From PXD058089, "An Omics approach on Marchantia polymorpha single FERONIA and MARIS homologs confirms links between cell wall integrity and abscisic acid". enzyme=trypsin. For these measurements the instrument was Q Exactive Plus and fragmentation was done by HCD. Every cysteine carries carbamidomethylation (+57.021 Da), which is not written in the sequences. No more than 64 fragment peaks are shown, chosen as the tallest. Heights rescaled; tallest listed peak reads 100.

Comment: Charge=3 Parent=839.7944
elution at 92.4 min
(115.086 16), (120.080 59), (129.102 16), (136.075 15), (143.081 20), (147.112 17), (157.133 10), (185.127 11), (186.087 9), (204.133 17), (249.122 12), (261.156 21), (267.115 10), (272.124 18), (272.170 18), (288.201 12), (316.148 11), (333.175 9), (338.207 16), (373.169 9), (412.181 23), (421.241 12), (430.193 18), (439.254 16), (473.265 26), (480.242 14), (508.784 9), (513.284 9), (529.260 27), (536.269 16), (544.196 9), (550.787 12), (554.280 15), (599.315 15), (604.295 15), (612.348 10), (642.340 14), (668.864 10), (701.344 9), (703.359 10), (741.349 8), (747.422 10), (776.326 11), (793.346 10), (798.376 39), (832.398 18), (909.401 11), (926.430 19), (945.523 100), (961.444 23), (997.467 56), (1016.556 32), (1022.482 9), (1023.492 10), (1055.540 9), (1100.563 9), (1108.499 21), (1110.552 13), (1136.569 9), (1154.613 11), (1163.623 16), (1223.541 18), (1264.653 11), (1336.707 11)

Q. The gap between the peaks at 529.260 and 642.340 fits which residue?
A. Delta = 113.080; match: leucine or isoleucine (L/I) (residue mass 113.084).

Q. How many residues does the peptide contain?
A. Length: 24 residues.

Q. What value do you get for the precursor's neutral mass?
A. In daltons, 2516.361, from (m/z − 1.00728) × 3.

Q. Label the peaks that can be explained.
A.
y1	147.112
y7	747.422
y9	945.523
y9(2+)	473.265
y10	1016.556
y10(2+)	508.784
y11	1163.623
b1	143.081
b2	272.124
b3	373.169
b4	430.193
b5	529.260
b6	642.340
b10	1055.540
b11	1154.613
y1-H2O	129.102
b4-H2O	412.181
b13-H2O	1336.707
b13-H2O(2+)	668.864
a1	115.086
int(TF)	249.122
F immonium	120.080

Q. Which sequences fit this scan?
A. (carb)-VETGVIKPGMVVTFAPTGLTTEVK
Estimated probability: 0.90
Could also be: none close

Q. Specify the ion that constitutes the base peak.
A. m/z 945.523 corresponds to y9, i.e. the last 9 residues (PTGLTTEVK), charge 1+.

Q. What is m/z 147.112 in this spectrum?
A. The ion observed at m/z 147.112 is y1. It represents the last residue (K), charge 1+.

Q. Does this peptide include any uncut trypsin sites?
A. Zero.

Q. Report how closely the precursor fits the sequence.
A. Against the calculated m/z of 839.7926, the error is +2.1 ppm.